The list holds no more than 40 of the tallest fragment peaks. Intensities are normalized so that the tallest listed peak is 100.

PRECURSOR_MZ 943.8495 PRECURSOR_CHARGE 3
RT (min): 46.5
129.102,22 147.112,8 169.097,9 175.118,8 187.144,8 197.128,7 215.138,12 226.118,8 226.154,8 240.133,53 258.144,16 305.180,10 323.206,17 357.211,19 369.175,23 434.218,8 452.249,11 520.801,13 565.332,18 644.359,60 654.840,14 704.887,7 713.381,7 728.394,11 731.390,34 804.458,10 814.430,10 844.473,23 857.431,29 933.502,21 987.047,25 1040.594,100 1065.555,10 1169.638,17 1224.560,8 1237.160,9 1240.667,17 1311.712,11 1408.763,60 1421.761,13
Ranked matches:
* [Carbamyl]-TLVNKEEPPKELPAAEPVLSPLEGTK, almost certain
Formula: C126H209N31O42; Error: +3.4 ppm; Bond coverage: 16 of 25; Residues the ladder does not order: T1-L2, N4-E6, P8-E11, P17-V18, P21-L22, G24-T25
Annotated peaks: {"147.112": "y1", "305.180": "y3", "434.218": "y4", "644.359": "y6", "731.390": "y7", "844.473": "y8", "1040.594": "y10", "520.801": "y10^2+", "1169.638": "y11", "1240.667": "y12", "1311.712": "y13", "1408.763": "y14", "704.887": "y14^2+", "987.047": "y19^2+", "1237.160": "y23^2+", "258.144": "b2", "357.211": "b3", "728.394": "b6", "857.431": "b7", "654.840": "b11^2+", "1421.761": "b12", "129.102": "y1-H2O", "713.381": "y7-H2O", "240.133": "b2-H2O", "169.097": "int(PA)", "197.128": "int(PV)", "226.154": "int(PK)", "323.206": "int(PPK)", "369.175": "int(PAAE)", "452.249": "int(EPPK)", "565.332": "int(PPKEL)"}

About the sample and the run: Sample source (organism): Homo sapiens. Experimental condition: clinical group: histologically normal; time: fetal; material: testis; extract: basic reversed-phase peptide fractionation; method: basic reversed-phase fractionation, LTQ Orbitrap Elite; fraction: 14. The protein sample was treated with trypsin for digestion. Fragmentation method: HCD.